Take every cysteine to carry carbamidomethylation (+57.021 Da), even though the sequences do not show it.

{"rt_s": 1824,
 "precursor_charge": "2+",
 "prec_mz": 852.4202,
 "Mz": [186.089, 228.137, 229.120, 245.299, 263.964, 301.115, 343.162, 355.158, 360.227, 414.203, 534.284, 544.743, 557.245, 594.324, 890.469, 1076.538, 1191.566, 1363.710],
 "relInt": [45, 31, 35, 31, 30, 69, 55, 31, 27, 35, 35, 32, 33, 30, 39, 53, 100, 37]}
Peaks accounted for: 360.227 [y3 +NVK] | 534.284 [y5 +SS] | 890.469 [y8 +ENL] | 1076.538 [y9 +W] | 1191.566 [y10 +D] | 229.120 [b2 +LD] | 343.162 [b3 +N] | 414.203 [b4 +A] | 186.089 [internal NA] | 228.137 [internal NL] | 301.115 [internal DNA]
Candidate sequences:
  LDNAVDWENLSSNVK, probability 99%
Mods: none | Calculated monoisotopic mass: 1702.8162 Da | Error: +5.6 ppm | Share of listed intensity explained: 70% | Bonds covered: 8 of 14 | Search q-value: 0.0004

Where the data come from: Sample conditions: organism: Plasmodium falciparum; strain: NF54; extract: streptavidin pull-down of biotinylated proteins; method: nanoLC-MS/MS Orbitrap Exploris 480 DDA positive mode. The proteins had been digested by trypsin. The spectra were recorded with HCD fragmentation.